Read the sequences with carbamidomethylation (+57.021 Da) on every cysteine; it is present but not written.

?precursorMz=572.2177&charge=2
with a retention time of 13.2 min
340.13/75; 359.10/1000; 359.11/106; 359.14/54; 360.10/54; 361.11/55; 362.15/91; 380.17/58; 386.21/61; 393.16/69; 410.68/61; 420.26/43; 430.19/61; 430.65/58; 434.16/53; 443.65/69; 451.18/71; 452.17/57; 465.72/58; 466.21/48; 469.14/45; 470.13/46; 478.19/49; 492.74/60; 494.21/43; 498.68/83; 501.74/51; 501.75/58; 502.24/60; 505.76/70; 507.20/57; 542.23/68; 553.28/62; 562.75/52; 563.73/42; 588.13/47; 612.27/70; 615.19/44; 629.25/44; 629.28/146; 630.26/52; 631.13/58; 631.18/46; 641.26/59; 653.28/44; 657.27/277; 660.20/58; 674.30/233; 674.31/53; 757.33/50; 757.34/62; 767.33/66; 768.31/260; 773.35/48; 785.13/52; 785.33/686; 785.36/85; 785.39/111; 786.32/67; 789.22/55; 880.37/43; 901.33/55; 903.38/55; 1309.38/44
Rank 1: HQNNYQPY[Phospho]
Match confidence: good
Chemical formula: C47H63N14O18P
Precursor error: +2.3 ppm
Share of listed intensity explained: 44%
Bond coverage: 4 of 7
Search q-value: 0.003
Protein: Heterogeneous nuclear ribonucleoprotein D-like (HNRNPDL, O14979)
Species: Homo sapiens
Residues whose order the peaks leave open: H1-N3, P7-Y8
Fragment ions:
y2 +PY[Phospho]	359.10
b3 +HQN	380.17
b4 +N	494.21
b5 +Y	657.27
b6 +Q	785.33
y3-17	470.13
b6-18	767.33
b6-17	768.31
a5	629.28
a6	757.33

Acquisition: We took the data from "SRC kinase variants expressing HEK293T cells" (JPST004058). Derived from Homo sapiens. Recorded for this sample: strain: HEK293T; material: cell lysate; extract: TiO2 phosphopeptide enrichment. Digestion of the proteins employed trypsin.